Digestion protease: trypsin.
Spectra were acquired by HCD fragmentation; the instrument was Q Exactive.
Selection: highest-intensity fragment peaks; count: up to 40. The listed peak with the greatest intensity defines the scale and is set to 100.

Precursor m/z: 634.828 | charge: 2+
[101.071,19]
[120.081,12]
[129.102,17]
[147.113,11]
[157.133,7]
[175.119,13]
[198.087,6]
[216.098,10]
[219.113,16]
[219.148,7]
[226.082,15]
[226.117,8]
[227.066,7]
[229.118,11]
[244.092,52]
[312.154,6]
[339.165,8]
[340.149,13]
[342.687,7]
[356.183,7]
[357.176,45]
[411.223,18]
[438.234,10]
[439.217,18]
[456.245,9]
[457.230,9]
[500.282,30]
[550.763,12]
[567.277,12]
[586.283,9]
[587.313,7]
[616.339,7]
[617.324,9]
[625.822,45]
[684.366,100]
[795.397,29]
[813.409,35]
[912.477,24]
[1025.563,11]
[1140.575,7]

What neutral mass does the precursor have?
Take the m/z, subtract 1.00728, multiply what remains by 2, and you get 1267.641 Da.

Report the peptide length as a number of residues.
The peptide has 11 residues.

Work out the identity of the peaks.
* 101.071 = a1
* 129.102 = y1-H2O
* 147.113 = y1
* 216.098 = a2
* 226.082 = b2-H2O
* 226.117 = int PQ
* 227.066 = b2-NH3
* 229.118 = int DL
* 244.092 = b2
* 339.165 = b3-H2O
* 340.149 = b3-NH3
* 342.687 = y6++
* 357.176 = b3
* 438.234 = b4-H2O
* 439.217 = b4-NH3
* 456.245 = b4
* 457.230 = int DLVE
* 500.282 = y4
* 567.277 = b5-H2O
* 587.313 = y5
* 625.822 = prec-H2O++
* 684.366 = y6
* 795.397 = y7-H2O
* 813.409 = y7
* 912.477 = y8
* 1025.563 = y9

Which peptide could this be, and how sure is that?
{"QDLVEPSPQQK": "confident, 99%"}

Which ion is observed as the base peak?
Peak at m/z 684.366, assigned y6: the last 6 residues (PSPQQK), charge 1+.